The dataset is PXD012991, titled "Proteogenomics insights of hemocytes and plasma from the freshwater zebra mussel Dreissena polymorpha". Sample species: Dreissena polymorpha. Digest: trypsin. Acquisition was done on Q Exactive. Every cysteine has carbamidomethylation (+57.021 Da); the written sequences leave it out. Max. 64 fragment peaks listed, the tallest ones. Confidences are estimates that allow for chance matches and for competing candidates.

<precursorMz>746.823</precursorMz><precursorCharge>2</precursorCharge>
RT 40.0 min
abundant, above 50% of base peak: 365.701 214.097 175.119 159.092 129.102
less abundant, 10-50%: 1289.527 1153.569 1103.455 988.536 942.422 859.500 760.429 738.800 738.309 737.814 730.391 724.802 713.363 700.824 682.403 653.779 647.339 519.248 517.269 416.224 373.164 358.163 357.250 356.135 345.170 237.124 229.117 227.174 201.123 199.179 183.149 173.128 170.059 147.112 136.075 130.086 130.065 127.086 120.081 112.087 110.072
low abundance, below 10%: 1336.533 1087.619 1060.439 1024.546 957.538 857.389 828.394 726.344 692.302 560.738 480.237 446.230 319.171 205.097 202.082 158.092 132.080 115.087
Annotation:
175.12 → y1
319.17 → y3
416.22 → y4
517.27 → y5
730.39 → y7
365.70 → y7++
560.74 → y10++
653.78 → y11++
373.16 → b2
158.09 → y1-NH3
713.36 → y7-NH3
828.39 → y8-NH3
942.42 → y9-H2O
1103.46 → y10-NH3
1289.53 → y11-NH3
345.17 → a2
737.81 → parent-H2O++
738.31 → parent-NH3++
112.09 → imm R-NH3
159.09 → imm W
Best match: WWCN(+0.98)DGRTPGSR
Estimated confidence: 0.98
Mods: deamidation on N4
Elemental formula: C63H89N21O20S
Theoretical neutral mass: 1491.6313 Da
Intensity explained: 42%
Bond coverage: 7 of 11
Protein match: Lysozyme C (LYZ, P00698)
Organism: Gallus gallus
Residues the ladder does not order: C3-D5, G6-R7, G10-S11